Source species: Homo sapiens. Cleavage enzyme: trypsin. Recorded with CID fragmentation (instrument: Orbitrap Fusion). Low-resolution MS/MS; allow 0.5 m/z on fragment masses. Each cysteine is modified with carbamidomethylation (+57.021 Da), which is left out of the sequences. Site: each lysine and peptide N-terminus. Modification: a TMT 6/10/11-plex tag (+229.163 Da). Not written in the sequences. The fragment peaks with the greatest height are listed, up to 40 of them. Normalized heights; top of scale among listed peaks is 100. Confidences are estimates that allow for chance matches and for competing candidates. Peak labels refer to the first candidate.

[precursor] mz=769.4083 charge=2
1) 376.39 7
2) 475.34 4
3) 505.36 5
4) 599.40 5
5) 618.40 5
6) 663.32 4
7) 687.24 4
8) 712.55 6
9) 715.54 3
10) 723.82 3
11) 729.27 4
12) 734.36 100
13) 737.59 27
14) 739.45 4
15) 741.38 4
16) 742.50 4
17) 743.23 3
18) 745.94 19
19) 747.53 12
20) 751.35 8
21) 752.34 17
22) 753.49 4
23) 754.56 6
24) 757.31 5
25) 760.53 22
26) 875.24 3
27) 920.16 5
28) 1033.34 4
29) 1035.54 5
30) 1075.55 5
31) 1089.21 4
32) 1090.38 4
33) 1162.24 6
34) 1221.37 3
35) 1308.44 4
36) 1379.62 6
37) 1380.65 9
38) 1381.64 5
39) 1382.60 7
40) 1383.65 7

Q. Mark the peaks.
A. 376.39 -> y1 +K; 505.36 -> y2 +E; 618.40 -> y3 +L; 747.53 -> y4 +E; 1035.54 -> y6 +CQ; 663.32 -> b3 +SWC; 1033.34 -> b6 +QEL; 475.34 -> a2; 760.53 -> precursor-H2O²⁺

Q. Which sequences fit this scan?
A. SWCQELEK
Confidence in the match: 99%

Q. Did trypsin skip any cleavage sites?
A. Count: 0.

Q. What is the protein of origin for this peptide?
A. Centrosome-associated protein CEP250 (CEP250, Q9BV73), residues 68 to 75.

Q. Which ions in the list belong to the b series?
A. b3 and b6.

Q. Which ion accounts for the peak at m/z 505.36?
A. The peak at m/z 505.36 is y2: the last 2 residues (EK), charge 1+.